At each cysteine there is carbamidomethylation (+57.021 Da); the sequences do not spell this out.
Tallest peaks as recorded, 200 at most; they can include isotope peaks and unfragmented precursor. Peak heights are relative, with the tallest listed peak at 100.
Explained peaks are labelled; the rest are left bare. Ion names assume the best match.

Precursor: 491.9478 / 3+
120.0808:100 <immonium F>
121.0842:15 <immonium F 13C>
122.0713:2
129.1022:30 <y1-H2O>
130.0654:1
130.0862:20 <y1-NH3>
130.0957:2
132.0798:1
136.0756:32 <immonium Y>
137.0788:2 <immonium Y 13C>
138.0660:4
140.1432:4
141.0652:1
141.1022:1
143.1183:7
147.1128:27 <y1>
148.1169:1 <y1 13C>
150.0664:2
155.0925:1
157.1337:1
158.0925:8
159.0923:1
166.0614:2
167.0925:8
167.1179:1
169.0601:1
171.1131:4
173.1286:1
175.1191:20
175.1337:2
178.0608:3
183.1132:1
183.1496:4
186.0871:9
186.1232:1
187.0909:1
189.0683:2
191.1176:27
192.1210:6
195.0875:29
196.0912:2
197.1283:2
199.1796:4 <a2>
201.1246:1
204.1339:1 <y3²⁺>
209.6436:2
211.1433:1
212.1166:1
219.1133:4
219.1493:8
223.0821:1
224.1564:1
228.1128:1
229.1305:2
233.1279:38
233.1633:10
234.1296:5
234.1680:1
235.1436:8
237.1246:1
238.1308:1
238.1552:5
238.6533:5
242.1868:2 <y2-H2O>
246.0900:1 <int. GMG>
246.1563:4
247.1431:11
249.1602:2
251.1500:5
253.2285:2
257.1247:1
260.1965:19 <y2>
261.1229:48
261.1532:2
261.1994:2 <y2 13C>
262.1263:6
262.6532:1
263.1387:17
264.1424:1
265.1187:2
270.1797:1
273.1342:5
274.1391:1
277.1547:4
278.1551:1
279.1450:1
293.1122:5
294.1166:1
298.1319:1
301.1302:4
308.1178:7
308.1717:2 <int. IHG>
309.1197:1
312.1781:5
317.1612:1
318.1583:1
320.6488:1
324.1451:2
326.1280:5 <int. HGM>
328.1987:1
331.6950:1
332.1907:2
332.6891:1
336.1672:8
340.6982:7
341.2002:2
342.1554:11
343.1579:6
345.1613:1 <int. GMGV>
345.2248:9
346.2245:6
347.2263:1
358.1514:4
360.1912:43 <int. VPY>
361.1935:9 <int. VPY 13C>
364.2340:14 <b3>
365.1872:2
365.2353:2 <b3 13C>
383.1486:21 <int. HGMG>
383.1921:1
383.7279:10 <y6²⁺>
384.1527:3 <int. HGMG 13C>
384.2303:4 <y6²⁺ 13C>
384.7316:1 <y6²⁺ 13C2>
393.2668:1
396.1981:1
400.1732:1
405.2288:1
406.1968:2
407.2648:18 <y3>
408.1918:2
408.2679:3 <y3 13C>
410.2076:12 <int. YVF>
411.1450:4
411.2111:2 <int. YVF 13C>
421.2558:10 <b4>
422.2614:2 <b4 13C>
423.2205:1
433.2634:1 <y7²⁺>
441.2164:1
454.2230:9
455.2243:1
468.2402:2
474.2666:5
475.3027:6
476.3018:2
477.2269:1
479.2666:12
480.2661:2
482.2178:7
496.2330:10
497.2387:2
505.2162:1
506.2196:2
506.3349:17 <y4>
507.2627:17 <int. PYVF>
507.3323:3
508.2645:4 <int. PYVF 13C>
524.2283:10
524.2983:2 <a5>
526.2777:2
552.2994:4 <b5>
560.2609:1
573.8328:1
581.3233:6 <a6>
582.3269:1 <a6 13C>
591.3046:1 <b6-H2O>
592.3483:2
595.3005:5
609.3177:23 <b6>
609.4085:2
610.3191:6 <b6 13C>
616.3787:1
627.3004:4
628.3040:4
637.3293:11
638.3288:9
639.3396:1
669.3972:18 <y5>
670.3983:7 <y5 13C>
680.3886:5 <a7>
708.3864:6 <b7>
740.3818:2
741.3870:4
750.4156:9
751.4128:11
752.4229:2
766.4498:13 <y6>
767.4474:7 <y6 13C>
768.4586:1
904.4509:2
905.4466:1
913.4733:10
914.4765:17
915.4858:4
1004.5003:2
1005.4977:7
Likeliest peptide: IIHGMGVPYVFIK
Probability correct: 0.99
Next best: nothing close
Mods: none
Mass error: +0.1 ppm
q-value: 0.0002
Probable co-eluting peptide: AFFGHYLYEVAR (3+, m/z 491.58): 175.1191 -> y1, 219.1133 -> b2, 246.1563 -> y2, 345.2248 -> y3, 474.2666 -> y4, 560.2609 -> b5, 637.3293 -> y5, 750.4156 -> y6, 913.4733 -> y7

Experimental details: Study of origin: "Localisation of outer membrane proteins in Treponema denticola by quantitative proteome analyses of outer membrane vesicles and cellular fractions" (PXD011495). Taxonomy: Treponema denticola ATCC 35405. Sample details: strain: ATCC 35405. Proteins were proteolysed with trypsin. Instrument: Q Exactive.